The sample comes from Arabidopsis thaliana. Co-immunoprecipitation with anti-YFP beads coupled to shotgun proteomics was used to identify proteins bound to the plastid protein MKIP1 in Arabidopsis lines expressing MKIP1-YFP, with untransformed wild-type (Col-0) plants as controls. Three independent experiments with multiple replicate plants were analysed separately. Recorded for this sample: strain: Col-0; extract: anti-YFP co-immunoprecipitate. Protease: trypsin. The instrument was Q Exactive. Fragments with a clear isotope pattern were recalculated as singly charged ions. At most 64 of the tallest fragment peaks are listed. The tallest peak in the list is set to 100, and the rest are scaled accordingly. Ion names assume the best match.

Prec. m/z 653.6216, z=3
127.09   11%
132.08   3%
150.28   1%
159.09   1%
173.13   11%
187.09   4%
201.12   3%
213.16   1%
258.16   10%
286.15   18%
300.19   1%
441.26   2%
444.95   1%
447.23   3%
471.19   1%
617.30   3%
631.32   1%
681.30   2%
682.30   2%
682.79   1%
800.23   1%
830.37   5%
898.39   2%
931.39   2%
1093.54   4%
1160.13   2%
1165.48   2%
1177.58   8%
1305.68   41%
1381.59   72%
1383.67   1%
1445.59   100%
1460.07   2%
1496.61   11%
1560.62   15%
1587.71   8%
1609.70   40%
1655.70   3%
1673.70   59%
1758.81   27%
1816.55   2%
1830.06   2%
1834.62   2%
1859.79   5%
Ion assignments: y13 = 1445.59, y13-CH4SO = 1381.59, y15 = 1673.70, y15-CH4SO = 1609.70, b2 = 286.15, y14 = 1560.62, int(IS-CO) = 173.13, y14-CH4SO = 1496.61, a2 = 258.16, y16 = 1859.79, y4 = 447.23, y15-H2O = 1655.70, int(IS) = 201.12, y6-CH4SO = 617.30, y6 = 681.30, b10 = 1165.48, y8 = 931.39, Imm-W = 159.09
Proposed peptide: VWLDPNESSDISM(ox)ANSR with a sodium ion in place of a proton (+21.982 Da); the site is not settled
Est. probability: 90%
Neutral mass: 1957.843 Da